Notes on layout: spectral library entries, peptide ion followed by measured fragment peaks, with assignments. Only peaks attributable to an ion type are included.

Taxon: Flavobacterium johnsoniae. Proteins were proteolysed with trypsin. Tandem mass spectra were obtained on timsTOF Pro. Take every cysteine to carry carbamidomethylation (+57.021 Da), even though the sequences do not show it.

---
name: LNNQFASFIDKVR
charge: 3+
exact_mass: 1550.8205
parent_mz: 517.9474
x: [357.151, 402.281, 423.750, 432.746, 468.269, 470.235, 596.823, 630.399, 662.850, 711.372, 777.458, 846.495, 864.477, 935.536, 1082.589, 1438.753]
intensity: [124, 154, 140, 330, 158, 155, 206, 681, 136, 123, 488, 126, 444, 999, 146, 356]
ann: ["int(NNQ)", "y3", "y7-H2O++", "y7++", "y8++", "b4", "y10-H2O++", "y5", "y11++", "y12-NH3++", "y6", "y7-H2O", "y7", "y8", "y9", "y12"]
Estimated probability: 99%

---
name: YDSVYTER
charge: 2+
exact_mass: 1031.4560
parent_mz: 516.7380
x: [251.101, 263.141, 279.098, 304.163, 348.117, 366.126, 405.211, 447.183, 451.219, 550.262, 568.274, 667.342, 754.374, 869.398]
intensity: [46, 16, 72, 28, 64, 69, 143, 35, 11, 80, 650, 260, 999, 511]
ann: ["a2", "int(VY)", "b2", "y2", "b3-H2O", "b3", "y3", "b4-H2O", "int(SVYT)", "y4-H2O", "y4", "y5", "y6", "y7"]
Estimated probability: 99%